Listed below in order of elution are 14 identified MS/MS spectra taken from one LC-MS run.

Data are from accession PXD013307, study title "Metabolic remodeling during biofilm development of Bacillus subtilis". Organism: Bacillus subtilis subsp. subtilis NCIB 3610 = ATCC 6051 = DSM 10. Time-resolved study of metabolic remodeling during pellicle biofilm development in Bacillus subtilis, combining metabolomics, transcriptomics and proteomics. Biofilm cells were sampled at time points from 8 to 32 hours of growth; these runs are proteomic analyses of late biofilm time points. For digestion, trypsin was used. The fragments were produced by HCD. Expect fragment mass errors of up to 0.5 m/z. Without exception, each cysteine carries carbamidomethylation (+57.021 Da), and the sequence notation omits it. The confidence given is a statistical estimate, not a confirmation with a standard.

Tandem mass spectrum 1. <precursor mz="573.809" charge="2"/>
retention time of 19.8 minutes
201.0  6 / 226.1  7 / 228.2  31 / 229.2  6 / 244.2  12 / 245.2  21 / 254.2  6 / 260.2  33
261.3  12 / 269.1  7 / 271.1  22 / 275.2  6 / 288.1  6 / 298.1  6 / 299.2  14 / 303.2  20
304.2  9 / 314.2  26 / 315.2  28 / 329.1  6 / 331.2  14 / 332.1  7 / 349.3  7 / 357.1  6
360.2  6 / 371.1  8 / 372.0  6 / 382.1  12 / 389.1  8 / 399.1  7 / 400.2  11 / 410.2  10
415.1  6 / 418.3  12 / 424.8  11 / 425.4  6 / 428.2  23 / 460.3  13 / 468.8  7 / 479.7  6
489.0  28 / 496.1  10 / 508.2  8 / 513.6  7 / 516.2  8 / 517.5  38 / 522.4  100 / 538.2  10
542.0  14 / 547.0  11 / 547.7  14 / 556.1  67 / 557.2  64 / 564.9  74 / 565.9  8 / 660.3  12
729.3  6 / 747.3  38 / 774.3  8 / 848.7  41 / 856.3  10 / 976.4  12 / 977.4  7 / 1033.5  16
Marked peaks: y2+ = 303.2, y3+ = 418.3, y5+ = 660.3, y6+ = 747.3, y7+ = 848.7, y7++ = 424.8, y8++ = 460.3, y9+ = 976.4, y9++ = 489.0, y10+ = 1033.5, y10++ = 517.5, b3+ = 228.2, b4+ = 299.2, b5+ = 400.2, y9-H2O++ = 479.7, a4+ = 271.1, parent-H2O++ = 564.9, y9+ isotope = 977.4
Call: LGGATSLEDRK, probability 0.99
Matched intensity: 38%
Protein: Polyketide synthase PksL (pksL, Q05470)
Residues whose order the peaks leave open: L7-E8, R10-K11

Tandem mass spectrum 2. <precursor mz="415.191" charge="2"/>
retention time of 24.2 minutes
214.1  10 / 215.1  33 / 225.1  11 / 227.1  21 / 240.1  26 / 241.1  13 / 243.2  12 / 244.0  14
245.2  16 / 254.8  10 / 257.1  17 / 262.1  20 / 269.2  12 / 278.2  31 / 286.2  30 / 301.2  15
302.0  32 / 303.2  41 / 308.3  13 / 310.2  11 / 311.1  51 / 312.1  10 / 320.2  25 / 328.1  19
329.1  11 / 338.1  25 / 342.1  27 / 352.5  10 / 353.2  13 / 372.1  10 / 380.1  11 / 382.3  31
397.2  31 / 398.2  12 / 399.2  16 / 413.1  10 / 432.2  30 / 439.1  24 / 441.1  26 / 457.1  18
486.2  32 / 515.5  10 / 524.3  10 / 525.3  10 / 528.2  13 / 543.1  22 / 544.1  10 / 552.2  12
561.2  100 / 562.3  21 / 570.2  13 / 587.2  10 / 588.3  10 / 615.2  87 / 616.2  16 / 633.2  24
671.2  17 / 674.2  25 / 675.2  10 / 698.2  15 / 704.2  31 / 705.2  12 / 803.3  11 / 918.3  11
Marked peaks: y2+ = 278.2, y3+ = 441.1, y4+ = 528.2, y5+ = 615.2, y5++ = 308.3, b2+ = 215.1, b3+ = 302.0, b5+ = 552.2, y5+ isotope = 616.2
Call: DVSSYMK, probability 0.90
Matched intensity: 20%
Protein: DNA topoisomerase 3 (topB, P96583)
Residues whose order the peaks leave open: D1-V2, M6-K7

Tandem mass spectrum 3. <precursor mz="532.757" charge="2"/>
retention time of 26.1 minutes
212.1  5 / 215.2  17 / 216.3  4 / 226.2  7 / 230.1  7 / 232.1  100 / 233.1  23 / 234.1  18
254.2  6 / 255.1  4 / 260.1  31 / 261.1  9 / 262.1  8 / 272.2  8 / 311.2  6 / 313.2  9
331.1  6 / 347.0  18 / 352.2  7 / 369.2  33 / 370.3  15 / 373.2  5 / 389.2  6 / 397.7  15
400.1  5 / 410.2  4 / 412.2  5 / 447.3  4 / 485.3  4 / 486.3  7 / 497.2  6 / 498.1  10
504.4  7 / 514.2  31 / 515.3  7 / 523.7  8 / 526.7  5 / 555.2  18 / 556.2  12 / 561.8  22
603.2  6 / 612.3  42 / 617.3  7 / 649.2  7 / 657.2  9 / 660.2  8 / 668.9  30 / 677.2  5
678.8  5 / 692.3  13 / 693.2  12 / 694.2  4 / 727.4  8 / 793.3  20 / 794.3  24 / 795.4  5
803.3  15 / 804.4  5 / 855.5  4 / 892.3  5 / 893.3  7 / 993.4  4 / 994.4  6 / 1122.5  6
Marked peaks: y3+ = 389.2, y4+ = 504.4, y5+ = 617.3, y7+ = 803.3, y4-H2O+ = 486.3, parent-H2O++ = 523.7, y7+ isotope = 804.4
Call: CTGEIDITR, probability 0.90
Matched intensity: 7%
Protein: Rifampicin phosphotransferase (rph, O34309)
Residues whose order the peaks leave open: C1-T2, G3-E4, I7-R9

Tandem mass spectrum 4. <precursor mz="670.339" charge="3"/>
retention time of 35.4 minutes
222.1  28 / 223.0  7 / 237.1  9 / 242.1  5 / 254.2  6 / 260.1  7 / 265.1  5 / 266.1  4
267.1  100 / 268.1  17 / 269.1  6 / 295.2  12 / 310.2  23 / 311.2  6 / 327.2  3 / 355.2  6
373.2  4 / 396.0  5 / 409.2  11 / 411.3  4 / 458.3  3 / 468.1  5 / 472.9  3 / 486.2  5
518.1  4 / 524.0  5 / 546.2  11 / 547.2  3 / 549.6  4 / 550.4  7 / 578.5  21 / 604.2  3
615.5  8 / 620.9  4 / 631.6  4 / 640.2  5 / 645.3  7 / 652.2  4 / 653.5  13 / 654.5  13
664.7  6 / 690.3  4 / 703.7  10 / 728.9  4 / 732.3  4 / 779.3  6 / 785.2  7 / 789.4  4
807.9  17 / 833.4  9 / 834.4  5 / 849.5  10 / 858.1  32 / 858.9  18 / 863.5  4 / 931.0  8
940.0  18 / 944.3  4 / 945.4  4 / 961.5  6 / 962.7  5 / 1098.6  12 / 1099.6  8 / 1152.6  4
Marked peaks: y2+ = 310.2, y3+ = 409.2, y4+ = 546.2, y5+ = 645.3, y7+ = 833.4, y8+ = 961.5, y9+ = 1098.6, y10++ = 615.5, y14++ = 807.9, y15++ = 858.1, b2+ = 295.2, b3+ = 396.0, a2+ = 267.1, y4+ isotope = 547.2, y7+ isotope = 834.4, y9+ isotope = 1099.6
Call: MYTGTILMHQTSVHVYK, probability 0.99
Matched intensity: 44%
Protein: Putative aminopeptidase YhfE (yhfE, O07603)
Residues whose order the peaks leave open: M1-Y2, G4-L7, T11-S12, Y16-K17

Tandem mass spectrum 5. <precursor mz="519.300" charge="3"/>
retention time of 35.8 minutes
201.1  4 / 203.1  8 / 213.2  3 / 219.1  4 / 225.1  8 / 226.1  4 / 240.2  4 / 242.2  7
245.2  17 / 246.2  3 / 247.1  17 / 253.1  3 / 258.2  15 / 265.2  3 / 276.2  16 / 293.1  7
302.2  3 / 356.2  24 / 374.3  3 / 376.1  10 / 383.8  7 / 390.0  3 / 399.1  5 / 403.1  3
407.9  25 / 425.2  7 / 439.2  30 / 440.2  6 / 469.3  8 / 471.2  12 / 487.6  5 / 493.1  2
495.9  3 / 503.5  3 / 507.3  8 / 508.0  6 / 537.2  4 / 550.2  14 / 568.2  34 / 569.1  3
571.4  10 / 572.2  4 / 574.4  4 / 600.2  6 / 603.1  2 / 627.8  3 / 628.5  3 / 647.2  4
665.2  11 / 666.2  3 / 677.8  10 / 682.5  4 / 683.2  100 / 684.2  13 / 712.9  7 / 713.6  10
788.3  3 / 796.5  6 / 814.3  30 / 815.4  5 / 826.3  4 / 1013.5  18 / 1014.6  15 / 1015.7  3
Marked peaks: y3+ = 374.3, y5+ = 574.4, y7+ = 788.3, y9+ = 1013.5, y9++ = 507.3, y10++ = 571.4, y11++ = 627.8, y12++ = 677.8, b2+ = 203.1, b3+ = 302.2, y3-H2O+ = 356.2
Call: MAVIKPQVDSIQVK, probability 0.90
Matched intensity: 15%
Protein: Membrane protein insertase MisCB (misCB, P54544)
Residues whose order the peaks leave open: M1-A2, P6-Q7, V8-D9, S10-I11, Q12-K14

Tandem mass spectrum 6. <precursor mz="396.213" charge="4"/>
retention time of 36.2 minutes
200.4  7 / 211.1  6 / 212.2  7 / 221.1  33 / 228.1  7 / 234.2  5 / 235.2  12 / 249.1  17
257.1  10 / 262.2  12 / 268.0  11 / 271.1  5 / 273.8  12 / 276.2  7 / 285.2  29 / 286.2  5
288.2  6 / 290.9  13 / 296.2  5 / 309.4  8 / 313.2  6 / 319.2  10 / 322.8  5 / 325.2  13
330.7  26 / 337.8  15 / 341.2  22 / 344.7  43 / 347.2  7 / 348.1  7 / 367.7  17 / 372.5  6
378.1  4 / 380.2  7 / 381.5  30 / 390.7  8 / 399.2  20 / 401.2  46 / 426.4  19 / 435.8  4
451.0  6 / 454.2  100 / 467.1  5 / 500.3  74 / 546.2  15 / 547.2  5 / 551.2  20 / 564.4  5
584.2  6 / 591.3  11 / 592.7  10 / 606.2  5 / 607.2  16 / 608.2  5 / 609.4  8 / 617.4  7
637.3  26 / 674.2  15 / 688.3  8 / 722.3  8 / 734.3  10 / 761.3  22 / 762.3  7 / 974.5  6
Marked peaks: y2+ = 262.2, y3+ = 399.2, y4+ = 546.2, y4++ = 273.8, y5+ = 617.4, y5++ = 309.4, y6+ = 674.2, y6++ = 337.8, y7+ = 761.3, y7++ = 381.5, y9+ = 974.5, b6+ = 722.3, b3-H2O+ = 380.2, y11++ or b11++ = 592.7, y4+ isotope = 547.2, y7+ isotope = 762.3
Call: LFHPLNVSGAFHSR, probability 0.99
Matched intensity: 21%
Protein: Polyketide biosynthesis protein PksE (pksE, O34787)
Residues whose order the peaks leave open: L1-L5, S13-R14

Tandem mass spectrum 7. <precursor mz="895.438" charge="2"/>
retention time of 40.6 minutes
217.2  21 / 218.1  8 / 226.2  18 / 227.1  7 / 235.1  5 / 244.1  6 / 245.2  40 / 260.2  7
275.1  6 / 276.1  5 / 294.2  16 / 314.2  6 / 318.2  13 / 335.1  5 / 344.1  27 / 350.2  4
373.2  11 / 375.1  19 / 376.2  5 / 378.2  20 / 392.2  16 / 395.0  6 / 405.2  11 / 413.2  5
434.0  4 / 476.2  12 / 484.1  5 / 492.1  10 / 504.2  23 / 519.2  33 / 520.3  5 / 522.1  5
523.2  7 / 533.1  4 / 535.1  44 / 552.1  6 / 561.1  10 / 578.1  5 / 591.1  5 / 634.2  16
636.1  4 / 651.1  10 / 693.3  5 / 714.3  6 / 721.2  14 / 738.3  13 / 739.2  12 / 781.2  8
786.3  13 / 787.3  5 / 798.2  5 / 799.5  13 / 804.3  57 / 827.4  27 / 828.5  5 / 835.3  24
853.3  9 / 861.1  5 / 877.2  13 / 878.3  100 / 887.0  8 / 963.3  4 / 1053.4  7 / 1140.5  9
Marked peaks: y2+ = 294.2, y4+ = 519.2, b6+ = 714.3, b7+ = 827.4, b9+ = 1053.4, b10+ = 1140.5, y4+ isotope = 520.3, b7+ isotope = 828.5
Call: RWNGEALPESMPQFK, probability 0.90
Matched intensity: 13%
Protein: NADH dehydrogenase-like protein YutJ (yutJ, O32117)
Residues whose order the peaks leave open: R1-A6, P8-E9, P12-Q13, F14-K15

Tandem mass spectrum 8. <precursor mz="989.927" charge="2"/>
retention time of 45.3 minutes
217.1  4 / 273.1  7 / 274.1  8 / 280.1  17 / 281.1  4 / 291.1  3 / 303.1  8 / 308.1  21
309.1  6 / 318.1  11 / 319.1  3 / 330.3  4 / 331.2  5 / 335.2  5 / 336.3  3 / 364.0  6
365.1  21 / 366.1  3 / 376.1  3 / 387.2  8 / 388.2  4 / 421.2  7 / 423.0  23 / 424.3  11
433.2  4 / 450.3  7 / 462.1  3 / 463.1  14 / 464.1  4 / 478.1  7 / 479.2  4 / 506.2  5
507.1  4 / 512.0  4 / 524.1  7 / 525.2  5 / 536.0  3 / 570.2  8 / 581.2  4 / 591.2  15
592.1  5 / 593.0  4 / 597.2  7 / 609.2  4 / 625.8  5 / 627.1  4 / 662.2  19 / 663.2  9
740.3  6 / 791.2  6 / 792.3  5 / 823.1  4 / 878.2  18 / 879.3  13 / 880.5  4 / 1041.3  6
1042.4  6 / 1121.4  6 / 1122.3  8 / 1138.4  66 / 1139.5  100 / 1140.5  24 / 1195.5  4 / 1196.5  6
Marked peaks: y2+ = 303.1, y3+ = 463.1, y4+ = 591.2, y5+ = 662.2, y6+ = 791.2, y7+ = 878.2, y8+ = 1041.3, y9+ = 1138.4, b3+ = 318.1, b4+ = 478.1, b6+ = 740.3, y9-NH3+ = 1121.4, a5+ = 597.2, y3+ isotope = 464.1, y4+ isotope = 592.1, y5+ isotope = 663.2, y7+ isotope = 879.3
Call: IGFCFDTPYSEAQCQR, probability 0.99
Matched intensity: 35%
Protein: NTD biosynthesis operon regulator NtdR (ntdR, O07567)
Residues whose order the peaks leave open: I1-F3, F5-D6, Q15-R16

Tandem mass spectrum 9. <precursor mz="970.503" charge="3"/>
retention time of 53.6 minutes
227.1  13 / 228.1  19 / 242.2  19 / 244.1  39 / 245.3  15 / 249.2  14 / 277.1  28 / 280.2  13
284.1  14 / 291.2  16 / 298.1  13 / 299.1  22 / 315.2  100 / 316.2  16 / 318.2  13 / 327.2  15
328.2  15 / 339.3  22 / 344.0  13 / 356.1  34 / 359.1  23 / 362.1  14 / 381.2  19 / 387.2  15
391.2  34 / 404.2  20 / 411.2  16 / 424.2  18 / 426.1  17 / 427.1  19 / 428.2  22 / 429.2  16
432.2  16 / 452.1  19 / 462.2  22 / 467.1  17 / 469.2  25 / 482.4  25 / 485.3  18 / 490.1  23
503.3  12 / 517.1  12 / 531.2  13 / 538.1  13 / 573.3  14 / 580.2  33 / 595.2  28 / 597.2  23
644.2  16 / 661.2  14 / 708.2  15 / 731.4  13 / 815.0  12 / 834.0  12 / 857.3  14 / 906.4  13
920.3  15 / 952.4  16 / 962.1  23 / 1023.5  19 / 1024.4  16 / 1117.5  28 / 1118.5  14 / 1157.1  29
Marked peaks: y2+ = 244.1, y3+ = 381.2, y4+ = 482.4, y5+ = 595.2, y6+ = 708.2, y9+ = 1023.5, y22++ = 1157.1, b3+ = 242.2, b4+ = 356.1, b5+ = 469.2, b6+ = 597.2, b8+ = 857.3, y2-NH3+ = 227.1, b6-NH3+ = 580.2
Call: GIANLQPYTIGEGDTAADVSDIILTHPK, probability 0.90
Matched intensity: 26%
Protein: Putative prophage capsid protein YqbE (yqbE, P45921)
Residues whose order the peaks leave open: G1-A3, P7-Y8, T9-V19, S20-I22, P27-K28

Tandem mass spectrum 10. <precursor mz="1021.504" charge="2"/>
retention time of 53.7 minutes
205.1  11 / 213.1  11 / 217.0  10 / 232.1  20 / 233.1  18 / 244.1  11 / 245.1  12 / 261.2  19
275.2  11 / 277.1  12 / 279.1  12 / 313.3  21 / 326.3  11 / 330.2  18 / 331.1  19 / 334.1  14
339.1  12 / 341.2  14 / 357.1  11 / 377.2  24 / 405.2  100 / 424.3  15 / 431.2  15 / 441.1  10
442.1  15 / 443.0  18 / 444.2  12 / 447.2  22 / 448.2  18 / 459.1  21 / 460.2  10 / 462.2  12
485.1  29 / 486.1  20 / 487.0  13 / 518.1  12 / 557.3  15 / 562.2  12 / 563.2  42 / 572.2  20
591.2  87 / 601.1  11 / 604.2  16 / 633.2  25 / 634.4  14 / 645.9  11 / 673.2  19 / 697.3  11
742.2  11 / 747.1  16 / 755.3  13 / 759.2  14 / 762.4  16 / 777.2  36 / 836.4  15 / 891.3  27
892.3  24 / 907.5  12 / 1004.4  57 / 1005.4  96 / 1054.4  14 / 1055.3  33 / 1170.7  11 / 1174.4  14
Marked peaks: y2+ = 232.1, y3+ = 331.1, y4+ = 459.1, y5+ = 572.2, y6+ = 673.2, y7+ = 836.4, y8+ = 907.5, y9+ = 1054.4, b2+ = 205.1, b3+ = 334.1, y4-H2O+ = 441.1, y4-NH3+ = 442.1, b4-NH3+ = 431.2, b5-NH3+ = 518.1, b7-NH3+ = 759.2
Call: GFENSQLPDFAYTLQVGR, probability 0.90
Matched intensity: 18%
Protein: Polyketide synthase PksJ (pksJ, P40806)
Residues whose order the peaks leave open: G1-F2, N4-D9, G17-R18

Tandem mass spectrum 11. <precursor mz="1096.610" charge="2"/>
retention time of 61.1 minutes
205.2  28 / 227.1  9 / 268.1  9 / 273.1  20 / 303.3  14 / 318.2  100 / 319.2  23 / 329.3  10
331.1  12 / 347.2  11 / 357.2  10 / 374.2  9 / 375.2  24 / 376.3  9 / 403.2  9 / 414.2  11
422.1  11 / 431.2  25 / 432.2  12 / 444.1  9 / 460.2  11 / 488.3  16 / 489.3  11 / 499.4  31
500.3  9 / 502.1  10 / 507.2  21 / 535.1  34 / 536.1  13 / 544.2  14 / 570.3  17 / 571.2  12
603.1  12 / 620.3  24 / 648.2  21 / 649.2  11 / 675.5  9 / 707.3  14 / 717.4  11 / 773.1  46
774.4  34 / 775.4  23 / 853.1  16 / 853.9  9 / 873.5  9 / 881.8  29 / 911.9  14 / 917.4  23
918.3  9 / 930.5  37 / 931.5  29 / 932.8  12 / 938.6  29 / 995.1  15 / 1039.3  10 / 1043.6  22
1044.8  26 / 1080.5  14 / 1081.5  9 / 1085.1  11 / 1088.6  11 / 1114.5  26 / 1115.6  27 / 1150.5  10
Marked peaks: y2+ = 303.3, y4+ = 499.4, y5+ = 570.3, y6+ = 717.4, y7+ = 774.4, y8+ = 873.5, y9+ = 930.5, y10+ = 1043.6, y11+ = 1114.5, y15++ = 773.1, y16++ = 853.1, b2+ = 205.2, b3+ = 318.2, b4+ = 431.2, b5+ = 488.3, b6+ = 648.2, a4+ = 403.2, a5+ = 460.2, a6+ = 620.3, y4+ isotope = 500.3, b6+ isotope = 649.2
Call: GFIIGCPVAYALGVGFAPVRK, probability 0.99
Matched intensity: 44%
Protein: Adenine phosphoribosyltransferase (apt, O34443)
Residues whose order the peaks leave open: G1-F2, P7-Y10, P18-V19, R20-K21

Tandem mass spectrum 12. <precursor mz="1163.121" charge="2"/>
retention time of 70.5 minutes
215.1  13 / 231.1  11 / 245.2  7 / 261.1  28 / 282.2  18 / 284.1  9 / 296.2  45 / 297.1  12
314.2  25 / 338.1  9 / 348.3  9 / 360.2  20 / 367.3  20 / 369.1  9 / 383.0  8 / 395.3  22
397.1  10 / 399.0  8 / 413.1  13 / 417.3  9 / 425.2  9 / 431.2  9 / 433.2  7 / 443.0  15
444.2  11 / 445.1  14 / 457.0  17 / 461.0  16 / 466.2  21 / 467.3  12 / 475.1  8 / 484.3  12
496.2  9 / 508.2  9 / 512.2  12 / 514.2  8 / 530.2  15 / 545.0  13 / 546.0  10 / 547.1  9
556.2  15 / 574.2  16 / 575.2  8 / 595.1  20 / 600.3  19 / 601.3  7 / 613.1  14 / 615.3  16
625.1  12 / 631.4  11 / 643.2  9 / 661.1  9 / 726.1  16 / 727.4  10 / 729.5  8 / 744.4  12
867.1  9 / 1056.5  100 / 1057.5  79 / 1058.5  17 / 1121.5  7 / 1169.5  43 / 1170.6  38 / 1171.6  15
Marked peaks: y2+ = 338.1, y4+ = 600.3, y5+ = 729.5, y8+ = 1056.5, y9+ = 1169.5, b2+ = 215.1, b3+ = 314.2, b4+ = 445.1, b5+ = 574.2, b3-H2O+ = 296.2, b5-H2O+ = 556.2, b7-H2O+ = 744.4, a4+ = 417.3, y4+ isotope = 601.3, y8+ isotope = 1057.5, y9+ isotope = 1170.6
Call: ITVMESTPALIIPVMEYVYR, probability 0.99
Matched intensity: 43%
Protein: Plipastatin synthase subunit A (ppsA, P39845)
Residues whose order the peaks leave open: I1-T2, S6-I11, P13-M15, Y17-V18, Y19-R20

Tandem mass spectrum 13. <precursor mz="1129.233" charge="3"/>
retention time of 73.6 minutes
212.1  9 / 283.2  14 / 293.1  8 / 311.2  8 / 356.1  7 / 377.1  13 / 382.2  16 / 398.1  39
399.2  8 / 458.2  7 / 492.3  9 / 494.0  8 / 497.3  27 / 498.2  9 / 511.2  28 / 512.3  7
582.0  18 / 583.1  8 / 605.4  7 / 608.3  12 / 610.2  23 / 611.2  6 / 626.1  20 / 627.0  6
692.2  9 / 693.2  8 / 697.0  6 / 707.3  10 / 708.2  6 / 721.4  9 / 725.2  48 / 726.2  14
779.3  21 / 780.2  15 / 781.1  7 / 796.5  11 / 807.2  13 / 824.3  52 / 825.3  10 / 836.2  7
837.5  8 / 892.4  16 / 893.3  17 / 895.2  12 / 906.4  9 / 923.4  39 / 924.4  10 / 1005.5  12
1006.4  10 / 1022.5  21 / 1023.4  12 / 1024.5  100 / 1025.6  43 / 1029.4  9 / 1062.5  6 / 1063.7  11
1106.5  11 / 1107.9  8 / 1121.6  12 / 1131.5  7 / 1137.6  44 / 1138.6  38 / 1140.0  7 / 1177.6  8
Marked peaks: y3+ = 377.1, y4+ = 492.3, y5+ = 605.4, y6+ = 692.2, y7+ = 779.3, y8+ = 892.4, y9+ = 1005.5, y10+ = 1106.5, b5+ = 608.3, b6+ = 721.4, b7+ = 836.2, b9+ = 1062.5, b19-H2O++ = 1131.5
Call: LTQHQIDLINLEEAEQQFETLLSSIDSDR, probability 0.90
Matched intensity: 13%
Protein: Benzil reductase ((S)-benzoin forming) (yueD, O32099)
Residues whose order the peaks leave open: L1-Q5, N10-E19, S27-R29

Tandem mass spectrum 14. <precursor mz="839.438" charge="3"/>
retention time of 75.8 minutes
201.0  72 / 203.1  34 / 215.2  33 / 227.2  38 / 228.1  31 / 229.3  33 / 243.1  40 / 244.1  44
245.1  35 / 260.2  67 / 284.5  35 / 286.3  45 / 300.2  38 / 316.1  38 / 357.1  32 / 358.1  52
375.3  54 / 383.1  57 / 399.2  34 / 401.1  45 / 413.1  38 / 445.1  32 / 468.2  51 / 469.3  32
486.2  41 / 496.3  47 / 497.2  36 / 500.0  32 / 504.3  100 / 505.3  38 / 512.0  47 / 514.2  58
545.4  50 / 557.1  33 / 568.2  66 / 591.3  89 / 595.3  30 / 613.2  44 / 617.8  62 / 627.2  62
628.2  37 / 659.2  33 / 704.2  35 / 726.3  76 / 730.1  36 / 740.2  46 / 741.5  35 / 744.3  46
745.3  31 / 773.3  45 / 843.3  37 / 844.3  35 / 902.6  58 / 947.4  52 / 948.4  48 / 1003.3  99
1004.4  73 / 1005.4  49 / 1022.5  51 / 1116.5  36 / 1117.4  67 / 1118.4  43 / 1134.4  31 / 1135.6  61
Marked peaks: y2+ = 260.2, y4+ = 504.3, y5+ = 591.3, y8+ = 947.4, b4+ = 401.1, b5+ = 514.2, a3+ = 316.1, y4+ isotope = 505.3
Call: EVDGIILGTLENEWDQISPFLK, probability 0.90
Matched intensity: 16%
Protein: NTD biosynthesis operon regulator NtdR (ntdR, O07567)
Residues whose order the peaks leave open: E1-G4, I6-W14, D15-I17, P19-F20, L21-K22